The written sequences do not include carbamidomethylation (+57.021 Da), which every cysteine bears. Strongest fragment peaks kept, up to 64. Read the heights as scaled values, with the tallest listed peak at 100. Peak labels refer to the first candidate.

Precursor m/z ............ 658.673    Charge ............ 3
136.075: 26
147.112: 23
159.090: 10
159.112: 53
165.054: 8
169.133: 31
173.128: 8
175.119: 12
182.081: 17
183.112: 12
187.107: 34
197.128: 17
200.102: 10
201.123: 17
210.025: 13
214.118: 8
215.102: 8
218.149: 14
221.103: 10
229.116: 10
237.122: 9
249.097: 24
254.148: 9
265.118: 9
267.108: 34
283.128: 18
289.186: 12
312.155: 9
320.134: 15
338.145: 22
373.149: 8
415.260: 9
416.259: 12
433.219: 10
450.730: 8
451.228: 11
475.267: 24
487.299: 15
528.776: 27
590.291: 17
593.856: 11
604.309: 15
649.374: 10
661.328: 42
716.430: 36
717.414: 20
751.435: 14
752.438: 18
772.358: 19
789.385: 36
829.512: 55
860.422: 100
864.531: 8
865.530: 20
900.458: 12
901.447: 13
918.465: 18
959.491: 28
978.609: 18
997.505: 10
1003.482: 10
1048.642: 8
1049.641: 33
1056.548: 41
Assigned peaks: 147.112 is y1 | 159.090 is immonium W | 169.133 is internal-PV-CO | 187.107 is a2 | 197.128 is internal-PV | 200.102 is internal-AQ | 201.123 is y2-NH3 | 215.102 is b2 | 218.149 is y2 | 289.186 is y3 | 373.149 is internal-ADW | 450.730 is b8-H2O²⁺ | 475.267 is y4 | 528.776 is y10²⁺ | 590.291 is y5 | 604.309 is b5 | 661.328 is y6 | 772.358 is y7-NH3 | 789.385 is y7 | 860.422 is y8 | 900.458 is b8-H2O | 901.447 is b8-NH3 | 918.465 is b8 | 959.491 is y9 | 997.505 is b9-H2O | 1056.548 is y10
Best match: VDKNFINSPVAQADWAAK
Chance of being right: 99%
Other possibilities: n/a
Modifications: none
Formula: C89H136N24O27
Bond coverage: 12 of 17
From protein: Myosin-11 (MYH11, P35749)
Organism: Homo sapiens
Observed mass: 1972.997 Da

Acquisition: The biological material was derived from Homo sapiens. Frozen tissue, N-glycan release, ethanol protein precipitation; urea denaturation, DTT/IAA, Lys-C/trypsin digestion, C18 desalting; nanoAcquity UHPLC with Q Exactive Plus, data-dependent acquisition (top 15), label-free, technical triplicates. Experimental condition: material: lung tissue; clinical group: lung adenocarcinoma tumor; method: nanoLC-MS/MS, Q Exactive Plus, data-dependent, label-free. The fragmentation method was HCD.